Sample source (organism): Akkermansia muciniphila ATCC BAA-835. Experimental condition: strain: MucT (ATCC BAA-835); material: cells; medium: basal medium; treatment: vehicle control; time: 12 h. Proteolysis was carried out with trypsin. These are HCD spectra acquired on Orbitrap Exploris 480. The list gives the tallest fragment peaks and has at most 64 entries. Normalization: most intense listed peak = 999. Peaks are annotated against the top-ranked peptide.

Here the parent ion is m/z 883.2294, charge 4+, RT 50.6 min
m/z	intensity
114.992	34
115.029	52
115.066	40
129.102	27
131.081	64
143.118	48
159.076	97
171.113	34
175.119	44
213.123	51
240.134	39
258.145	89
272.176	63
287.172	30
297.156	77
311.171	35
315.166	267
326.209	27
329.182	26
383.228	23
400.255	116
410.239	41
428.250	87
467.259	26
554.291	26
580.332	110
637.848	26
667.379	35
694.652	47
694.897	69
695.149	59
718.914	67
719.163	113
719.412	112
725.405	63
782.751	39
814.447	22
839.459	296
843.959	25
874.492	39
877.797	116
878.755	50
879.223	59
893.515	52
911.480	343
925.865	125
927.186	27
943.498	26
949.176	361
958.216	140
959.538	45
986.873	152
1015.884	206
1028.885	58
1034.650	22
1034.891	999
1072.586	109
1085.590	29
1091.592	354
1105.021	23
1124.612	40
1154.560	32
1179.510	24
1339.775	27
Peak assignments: 1034.891 = y29(3+), 949.176 = y26(3+), 1091.592 = y31(3+), 911.480 = y25(3+), 839.459 = y23(3+), 315.166 = b4, 1015.884 = y28(3+), 986.873 = y27(3+), 400.255 = a5, 877.797 = y24(3+), 580.332 = y10(2+), 1072.586 = y30(3+), 159.076 = b2, 258.145 = b3, 428.250 = b5, 297.156 = b4-18, 131.081 = a2, 725.405 = y19(3+), 143.118 = AV-28 internal, 175.119 = y1, 410.239 = b5-18, 1124.612 = y32(3+), 240.134 = b3-18, 782.751 = y21(3+), 667.379 = b8-18, 171.113 = AV internal, 287.172 = a4, 467.259 = b6-18, 554.291 = b7-18, 637.848 = y11(2+)
Best candidate: SAVGIGSLLTDGIGDTLRVSLTEDAVREVPVAYR
Assignment confidence: highly likely, 90%
Runners-up: n/a
Precursor mass error: +2.8 ppm
Cleavages seen: 15 of 33
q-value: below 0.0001
Protein match: 4-hydroxy-3-methylbut-2-en-1-yl diphosphate synthase (flavodoxin) (ispG, B2UKT9)
Precursor neutral mass: 3528.888 Da
Residues the ladder does not order: S1-A2, G12-I13, G14-D15, T16-E23, A25-Y33